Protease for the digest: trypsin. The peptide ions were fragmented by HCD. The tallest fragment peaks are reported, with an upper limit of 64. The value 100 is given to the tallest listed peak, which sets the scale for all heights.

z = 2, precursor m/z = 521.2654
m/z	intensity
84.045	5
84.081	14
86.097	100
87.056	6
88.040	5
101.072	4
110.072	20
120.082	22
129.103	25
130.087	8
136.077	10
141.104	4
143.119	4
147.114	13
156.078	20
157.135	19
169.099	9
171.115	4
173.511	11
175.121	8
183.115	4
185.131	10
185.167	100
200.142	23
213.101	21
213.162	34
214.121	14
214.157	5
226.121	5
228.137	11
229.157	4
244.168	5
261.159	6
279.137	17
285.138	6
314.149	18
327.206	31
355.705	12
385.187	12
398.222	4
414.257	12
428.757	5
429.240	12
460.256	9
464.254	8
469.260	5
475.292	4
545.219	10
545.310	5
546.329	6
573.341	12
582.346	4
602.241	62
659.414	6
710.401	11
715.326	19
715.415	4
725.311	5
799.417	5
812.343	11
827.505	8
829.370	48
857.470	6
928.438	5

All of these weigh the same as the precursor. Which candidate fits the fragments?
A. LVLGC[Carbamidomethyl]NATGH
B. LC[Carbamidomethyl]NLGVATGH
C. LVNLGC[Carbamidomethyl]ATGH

Chosen: C (LVNLGC[Carbamidomethyl]ATGH). b and y ions matched in the spectrum: 7 for A, 5 for B and 11 for C.

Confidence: 99%
Matched peaks: 86.10 (imm(L/I)), 87.06 (imm(N)), 110.07 (imm(H)), 143.12 (int. LG-CO), 156.08 (y1), 171.12 (int. LG), 185.17 (a2), 200.14 (int. NL-CO), 213.10 (y2), 213.16 (b2), 214.12 (int. VN), 228.14 (int. NL), 314.15 (y3), 327.21 (b3), 385.19 (y4), 545.22 (y5), 602.24 (y6), 715.33 (y7), 812.34 (y8-NH3), 829.37 (y8), 928.44 (y9)